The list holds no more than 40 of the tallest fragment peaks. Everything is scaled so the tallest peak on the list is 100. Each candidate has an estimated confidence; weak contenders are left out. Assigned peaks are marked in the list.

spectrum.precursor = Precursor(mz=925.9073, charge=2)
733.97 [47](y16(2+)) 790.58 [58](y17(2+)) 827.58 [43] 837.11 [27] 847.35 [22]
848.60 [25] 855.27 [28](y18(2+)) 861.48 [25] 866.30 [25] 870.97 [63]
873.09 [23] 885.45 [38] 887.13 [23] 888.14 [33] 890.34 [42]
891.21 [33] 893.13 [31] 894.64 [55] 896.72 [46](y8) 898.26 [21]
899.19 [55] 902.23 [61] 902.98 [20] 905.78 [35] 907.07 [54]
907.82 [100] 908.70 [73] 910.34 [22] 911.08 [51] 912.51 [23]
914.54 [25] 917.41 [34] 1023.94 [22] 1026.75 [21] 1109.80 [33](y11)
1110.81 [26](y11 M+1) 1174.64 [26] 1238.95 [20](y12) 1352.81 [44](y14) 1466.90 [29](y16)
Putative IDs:
- AAELGGGGEGGVM(ox)SDEEAAK [90%]
Modified residues: oxidation on M13
Formula: C73H119N21O33S
Calculated monoisotopic mass: 1849.8000 Da
Mass error: +0.0 ppm
Cleavages seen: 7 of 19
Protein match: C2 domain-containing protein (SELMODRAFT_227148, D8QQ43)
Organism: Selaginella moellendorffii
Precursor neutral mass: 1849.800 Da
Residues whose order the peaks leave open: G10-V12, M13-K20

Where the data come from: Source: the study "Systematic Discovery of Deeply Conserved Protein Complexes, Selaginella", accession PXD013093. Sample species: Selaginella moellendorffii. Experimental condition: run type: fraction series; material: green tissue; extract: native protein extract, size exclusion chromatography; fraction: SEC fraction 06. Peptides were generated by digestion with trypsin. The measurements were made on Orbitrap Fusion Lumos. Low-resolution MS/MS; allow 0.5 m/z on fragment masses.